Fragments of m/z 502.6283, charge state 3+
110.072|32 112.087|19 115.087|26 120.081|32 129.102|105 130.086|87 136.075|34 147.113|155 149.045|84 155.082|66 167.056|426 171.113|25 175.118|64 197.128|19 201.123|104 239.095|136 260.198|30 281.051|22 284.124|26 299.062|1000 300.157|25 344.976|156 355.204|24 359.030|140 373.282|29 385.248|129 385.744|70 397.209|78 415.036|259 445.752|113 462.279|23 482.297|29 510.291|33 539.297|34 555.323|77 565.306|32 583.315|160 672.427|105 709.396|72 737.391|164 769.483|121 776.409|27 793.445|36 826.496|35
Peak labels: 147.113 y1+; 260.198 y2+; 373.282 y3+; 672.427 y6+; 769.483 y7+; 385.248 y7++; 826.496 y8+; 462.279 y9++; 583.315 b5+; 737.391 b7+; 129.102 y1-H2O+; 130.086 y1-NH3+; 565.306 b5-H2O+; 201.123 a2+; 555.323 a5+; 709.396 a7+; 284.124 internal-PGE; 300.157 internal-GEI; 397.209 internal-PGEI; 510.291 internal-PGEIL; 112.087 imm(R-NH3)
Sequences that fit:
1. LDRPTPGPGEILIK, probability 0.99
Formula: C68H116N18O20 | Theoretical neutral mass: 1504.8613 Da | Precursor mass error: +1.2 ppm | Intensity explained: 36% | Bond coverage: 7 of 13 | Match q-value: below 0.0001 | Protein's organism: Caulobacter vibrioides | Residues the ladder does not order: L1-T5, G9-I11

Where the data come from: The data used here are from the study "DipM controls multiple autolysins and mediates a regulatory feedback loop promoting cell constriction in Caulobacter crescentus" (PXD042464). The analysed material came from Caulobacter vibrioides. Conditions of this sample: strain: NA1000 derivative; material: cells; extract: anti-FLAG co-immunoprecipitation after formaldehyde crosslinking. Enzymatic digestion was performed using trypsin. The instrument was Q Exactive Plus, and the fragmentation method was HCD.